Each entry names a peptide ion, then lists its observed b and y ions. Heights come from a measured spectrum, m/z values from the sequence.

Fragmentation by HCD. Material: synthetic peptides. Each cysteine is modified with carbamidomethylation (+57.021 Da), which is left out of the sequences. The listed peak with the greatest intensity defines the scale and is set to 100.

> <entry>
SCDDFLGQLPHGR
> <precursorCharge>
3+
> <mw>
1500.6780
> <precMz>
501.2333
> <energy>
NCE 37
[175.119]=7.3 = y1
[185.103]=3.8 = y3++
[232.140]=12.2 = y2
[233.630]=10.8 = y4++
[248.070]=13.6 = b2
[290.172]=1.7 = y5++
[354.201]=0.4 = y6++
[363.097]=3.8 = b3
[369.199]=11.6 = y3
[382.712]=4.3 = y7++
[439.254]=3.3 = y8++
[466.252]=100.0 = y4
[478.124]=4.9 = b4
[512.788]=0.7 = y9++
[579.336]=21.2 = y5
[625.192]=3.6 = b5
[627.815]=0.4 = y11++
[707.395]=6.9 = y6
[738.276]=1.1 = b6
[764.416]=51.8 = y7
[795.298]=0.6 = b7
[877.500]=11.8 = y8
[923.356]=0.3 = b8
[1024.569]=1.4 = y9
$$$$

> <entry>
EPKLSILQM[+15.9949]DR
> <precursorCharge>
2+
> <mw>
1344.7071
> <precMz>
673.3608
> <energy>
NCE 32
[175.119]=38.1 = y1
[227.103]=3.7 = b2
[290.146]=5.2 = y2
[355.198]=6.1 = b3
[437.181]=9.3 = y3
[468.282]=13.6 = b4
[555.314]=1.9 = b5
[560.313]=35.1 = y9++
[565.240]=27.8 = y4
[608.840]=37.0 = y10++
[678.324]=52.8 = y5
[791.408]=26.8 = y6
[878.440]=100.0 = y7
[909.540]=1.6 = b8
[991.524]=44.8 = y8
[1119.619]=9.6 = y9
[1171.603]=1.4 = b10
$$$$

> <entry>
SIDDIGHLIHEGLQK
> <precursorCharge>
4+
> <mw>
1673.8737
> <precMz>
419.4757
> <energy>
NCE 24
[147.113]=5.2 = y1
[201.123]=18.5 = b2
[275.171]=1.5 = y2
[316.150]=2.2 = b3
[356.193]=5.3 = y6++
[358.873]=1.9 = y9+++
[377.880]=2.7 = y10+++
[388.255]=0.5 = y3
[412.735]=1.4 = y7++
[415.575]=20.9 = y11+++
[431.177]=0.8 = b4
[445.277]=5.0 = y4
[453.917]=9.4 = y12+++
[469.277]=4.3 = y8++
[492.260]=100.0 = y13+++
[529.954]=5.3 = y14+++
[537.806]=12.0 = y9++
[544.261]=4.7 = b5
[566.317]=55.6 = y10++
[574.320]=8.1 = y5
[622.859]=24.3 = y11++
[644.320]=0.4 = b12++
[680.373]=7.8 = y12++
[711.378]=6.4 = y6
[737.886]=8.4 = y13++
[824.462]=5.2 = y7
[937.547]=4.5 = y8
$$$$

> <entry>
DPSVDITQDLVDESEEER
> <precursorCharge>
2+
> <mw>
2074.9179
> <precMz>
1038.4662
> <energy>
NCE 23
[175.119]=12.6 = y1
[213.087]=8.1 = b2
[300.119]=27.6 = b3
[304.162]=11.8 = y2
[399.187]=24.8 = b4
[433.204]=14.4 = y3
[514.214]=68.0 = b5
[562.247]=10.7 = y4
[627.298]=90.4 = b6
[649.279]=36.5 = y5
[725.321]=1.7 = y12++
[728.346]=35.1 = b7
[778.321]=26.2 = y6
[781.863]=1.4 = y13++
[839.376]=5.1 = y14++
[856.405]=20.8 = b8
[888.910]=4.3 = y15++
[893.348]=89.7 = y7
[932.426]=7.2 = y16++
[971.432]=22.5 = b9
[980.953]=11.2 = y17++
[992.417]=49.9 = y8
[1084.516]=24.5 = b10
[1105.501]=33.7 = y9
[1183.584]=29.0 = b11
[1220.528]=50.2 = y10
[1298.611]=8.5 = b12
[1348.586]=38.9 = y11
[1427.654]=8.8 = b13
[1449.634]=100.0 = y12
[1514.686]=3.0 = b14
[1562.718]=21.2 = y13
[1643.728]=1.6 = b15
[1677.745]=51.1 = y14
[1772.771]=1.4 = b16
[1776.813]=3.7 = y15
[1863.845]=1.7 = y16
$$$$

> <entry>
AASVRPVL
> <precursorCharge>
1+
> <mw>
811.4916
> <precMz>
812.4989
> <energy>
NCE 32
[143.081]=3.0 = b2
[230.114]=17.7 = b3
[231.170]=3.3 = y2
[328.223]=30.0 = y3
[329.182]=4.1 = b4
[484.324]=6.9 = y4
[485.283]=100.0 = b5
[681.404]=14.3 = b7
$$$$